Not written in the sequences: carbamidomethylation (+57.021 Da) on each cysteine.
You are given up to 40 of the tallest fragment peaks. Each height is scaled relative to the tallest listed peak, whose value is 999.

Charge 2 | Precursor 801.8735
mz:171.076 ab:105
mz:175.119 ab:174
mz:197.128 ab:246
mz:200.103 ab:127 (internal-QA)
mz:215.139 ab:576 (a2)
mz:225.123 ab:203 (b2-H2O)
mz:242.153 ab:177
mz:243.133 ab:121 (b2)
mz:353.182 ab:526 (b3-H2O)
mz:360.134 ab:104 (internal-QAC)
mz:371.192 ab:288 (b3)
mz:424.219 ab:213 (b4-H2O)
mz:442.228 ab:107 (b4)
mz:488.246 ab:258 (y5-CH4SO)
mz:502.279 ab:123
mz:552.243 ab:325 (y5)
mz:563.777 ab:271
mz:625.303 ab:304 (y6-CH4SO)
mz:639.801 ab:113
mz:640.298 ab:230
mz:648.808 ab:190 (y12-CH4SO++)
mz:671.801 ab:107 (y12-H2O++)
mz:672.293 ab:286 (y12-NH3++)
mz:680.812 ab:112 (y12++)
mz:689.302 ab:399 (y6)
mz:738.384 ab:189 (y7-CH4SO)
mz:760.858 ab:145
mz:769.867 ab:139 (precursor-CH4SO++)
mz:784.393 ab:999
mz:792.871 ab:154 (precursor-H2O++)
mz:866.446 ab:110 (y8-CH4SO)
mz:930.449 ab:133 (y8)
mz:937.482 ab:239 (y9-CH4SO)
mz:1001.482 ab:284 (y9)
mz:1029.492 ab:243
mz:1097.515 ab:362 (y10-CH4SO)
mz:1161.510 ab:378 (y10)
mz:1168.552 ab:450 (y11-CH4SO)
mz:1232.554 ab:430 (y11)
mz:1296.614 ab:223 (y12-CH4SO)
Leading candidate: ELQACAQLHGNSM[Oxidation]K 0.99
Molecular formula: C64H107N21O23S2; Precursor mass error: +2.1 ppm; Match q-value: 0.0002; From protein: Keratin, type II cytoskeletal 78 (KRT78, A6QNX5); Protein positions: 304-317; Taxon: Bos taurus

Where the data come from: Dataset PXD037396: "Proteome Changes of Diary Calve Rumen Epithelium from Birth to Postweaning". In terms of species, the sample is from Bos taurus. Recorded for this sample: strain: Holstein; material: rumen epithelium. Proteins were digested with trypsin. Fragmentation was carried out by HCD, with Q Exactive HF as the instrument.